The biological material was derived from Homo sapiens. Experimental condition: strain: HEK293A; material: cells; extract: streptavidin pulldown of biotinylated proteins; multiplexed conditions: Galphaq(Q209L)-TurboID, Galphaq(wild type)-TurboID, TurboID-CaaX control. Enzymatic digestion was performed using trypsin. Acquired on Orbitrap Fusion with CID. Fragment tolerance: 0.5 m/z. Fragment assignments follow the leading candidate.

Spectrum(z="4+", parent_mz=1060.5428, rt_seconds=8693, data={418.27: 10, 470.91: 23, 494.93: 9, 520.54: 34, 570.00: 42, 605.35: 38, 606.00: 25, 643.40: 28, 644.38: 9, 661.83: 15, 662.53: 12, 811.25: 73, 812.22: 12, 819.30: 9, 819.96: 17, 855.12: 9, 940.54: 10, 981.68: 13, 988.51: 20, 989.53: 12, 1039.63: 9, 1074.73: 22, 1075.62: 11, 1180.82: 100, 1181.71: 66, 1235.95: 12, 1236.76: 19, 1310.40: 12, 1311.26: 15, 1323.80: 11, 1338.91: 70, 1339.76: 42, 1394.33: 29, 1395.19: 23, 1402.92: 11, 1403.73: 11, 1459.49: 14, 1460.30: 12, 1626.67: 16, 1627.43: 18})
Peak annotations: 988.51 [y9]; 494.93 [y9++]; 819.30 [y15++]; 855.12 [y16++ +A]; 981.68 [y19++ +GPV]; 1074.73 [y21++ +GE]; 1180.82 [y23++ +PD]; 1310.40 [y25++ +MQ]; 1338.91 [y26++ +G]; 1402.92 [y27++ +Q]; 1459.49 [y28++ +L]; 418.27 [b1 +[TMTpro]-L]; 643.40 [b3 +PQ]; 940.54 [b6 +PEA]; 470.91 [b6++]; 1039.63 [b7 +V]; 520.54 [b7++]; 570.00 [b8++ +V]; 605.35 [b9++ +A]; 811.25 [b13++]; 1626.67 [b29++]; 644.38 [b3 13C]; 989.53 [y9 13C]
ID: [TMTpro]-LPQPEAVVALLQGMQPDGEGPVAPGGWHN[Deamidated]GPHAPWAPR 0.80
Neutral mass: 4238.142 Da